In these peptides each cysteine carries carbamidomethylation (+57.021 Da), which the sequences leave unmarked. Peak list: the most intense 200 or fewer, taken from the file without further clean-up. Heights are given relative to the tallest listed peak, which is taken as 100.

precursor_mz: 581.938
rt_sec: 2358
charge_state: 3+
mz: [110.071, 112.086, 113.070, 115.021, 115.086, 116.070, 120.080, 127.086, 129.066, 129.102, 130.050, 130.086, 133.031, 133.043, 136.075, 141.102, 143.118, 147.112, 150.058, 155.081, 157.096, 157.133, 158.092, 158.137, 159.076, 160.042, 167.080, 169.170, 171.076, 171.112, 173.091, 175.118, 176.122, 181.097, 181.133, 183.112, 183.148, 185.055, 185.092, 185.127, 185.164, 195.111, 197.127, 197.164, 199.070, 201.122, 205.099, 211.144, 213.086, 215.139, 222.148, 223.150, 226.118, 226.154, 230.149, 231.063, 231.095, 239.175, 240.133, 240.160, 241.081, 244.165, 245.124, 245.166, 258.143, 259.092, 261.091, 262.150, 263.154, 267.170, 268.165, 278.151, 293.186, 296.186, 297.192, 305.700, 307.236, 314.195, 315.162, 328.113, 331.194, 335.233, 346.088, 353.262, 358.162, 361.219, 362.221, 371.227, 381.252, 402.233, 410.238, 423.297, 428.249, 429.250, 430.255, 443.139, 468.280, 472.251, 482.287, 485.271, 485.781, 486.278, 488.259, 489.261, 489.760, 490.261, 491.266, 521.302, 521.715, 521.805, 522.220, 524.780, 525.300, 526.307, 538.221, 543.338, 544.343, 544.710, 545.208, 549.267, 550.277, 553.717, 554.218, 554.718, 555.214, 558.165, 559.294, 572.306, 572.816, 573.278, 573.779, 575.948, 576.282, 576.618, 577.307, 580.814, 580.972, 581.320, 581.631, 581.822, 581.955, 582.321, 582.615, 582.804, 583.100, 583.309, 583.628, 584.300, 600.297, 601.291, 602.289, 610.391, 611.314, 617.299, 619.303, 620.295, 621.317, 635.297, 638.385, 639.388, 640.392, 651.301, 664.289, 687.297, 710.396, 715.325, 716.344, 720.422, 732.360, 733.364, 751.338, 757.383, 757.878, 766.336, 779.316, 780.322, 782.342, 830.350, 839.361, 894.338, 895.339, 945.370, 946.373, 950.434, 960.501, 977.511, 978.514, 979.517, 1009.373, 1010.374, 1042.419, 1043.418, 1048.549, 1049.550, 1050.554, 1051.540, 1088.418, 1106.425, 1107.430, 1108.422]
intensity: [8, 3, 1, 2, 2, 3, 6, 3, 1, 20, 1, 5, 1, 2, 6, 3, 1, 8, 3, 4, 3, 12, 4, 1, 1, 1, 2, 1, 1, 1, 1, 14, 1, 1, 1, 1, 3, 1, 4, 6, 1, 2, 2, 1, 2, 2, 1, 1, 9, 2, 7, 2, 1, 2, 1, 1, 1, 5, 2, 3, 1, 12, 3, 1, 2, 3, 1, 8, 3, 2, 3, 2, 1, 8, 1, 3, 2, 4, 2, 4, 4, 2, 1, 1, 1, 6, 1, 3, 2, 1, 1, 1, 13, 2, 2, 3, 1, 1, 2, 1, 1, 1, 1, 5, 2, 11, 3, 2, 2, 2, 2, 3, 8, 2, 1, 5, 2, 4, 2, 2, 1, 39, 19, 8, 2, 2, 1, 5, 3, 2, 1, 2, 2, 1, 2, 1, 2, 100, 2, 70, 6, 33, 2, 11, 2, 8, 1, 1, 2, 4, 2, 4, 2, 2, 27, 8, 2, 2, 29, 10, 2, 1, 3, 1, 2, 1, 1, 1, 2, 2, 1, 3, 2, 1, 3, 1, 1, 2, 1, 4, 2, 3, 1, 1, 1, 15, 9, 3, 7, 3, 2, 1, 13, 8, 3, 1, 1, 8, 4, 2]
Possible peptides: {"KELGPLPDDDDM[Oxidation]ASPK": "99%"}
Modified residues: oxidation on M12
From protein: Protein polybromo-1 (PBRM1, Q86U86)
Taxon: Homo sapiens
Residues whose order the peaks leave open: K1-E2
What each peak is: 129.102 y1-18, 130.086 y1-17, 147.112 y1, 157.096 y3-18^2, 226.154 y2-18, 230.149 a2, 240.133 b2-18, 244.165 y2, 245.166 y2 isotope, 258.143 b2, 268.165 internal-LGP, 328.113 internal-PDD, 331.194 y3, 346.088 internal-DDD, 371.227 b3, 402.233 y4, 410.238 b4-18, 428.249 b4, 429.250 b4 isotope, 443.139 internal-PDDD, 485.271 y5-64, 521.715 y10-64^2, 522.220 y10-64^2 isotope, 525.300 b5, 526.307 b5 isotope, 544.710 y10-18^2, 545.208 y10-18^2 isotope, 549.267 y5, 553.717 y10^2, 554.218 y10^2 isotope, 554.718 y10^2 2nd isotope, 558.165 internal-PDDDD, 600.297 y6-64, 610.391 a6, 638.385 b6, 639.388 b6 isotope, 640.392 b6 2nd isotope, 664.289 y6, 687.297 y13^2, 715.325 y7-64, 779.316 y7, 780.322 y7 isotope, 830.350 y8-64, 894.338 y8, 895.339 y8 isotope, 945.370 y9-64, 946.373 y9-64 isotope, 1009.373 y9, 1010.374 y9 isotope, 1088.418 y10-18, 1106.425 y10, 1107.430 y10 isotope

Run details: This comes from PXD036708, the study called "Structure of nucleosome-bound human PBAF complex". Sample species: Homo sapiens. PBAF (expressed in Expi293F cells) mixed 1:1 with acetylated nucleosome plus ADP-BeF3, cross-linked with DSS, acetone precipitated, reduced, alkylated, trypsin digested, C18 desalted; EASY-nLC, Q Exactive DDA, pLink2 analysis. Experimental condition: strain: Expi293F; material: purified recombinant PBAF complex bound to acetylated nucleosome; treatment: DSS cross-linking with ADP-BeF3. The protease here was trypsin. Acquisition: HCD on Q Exactive.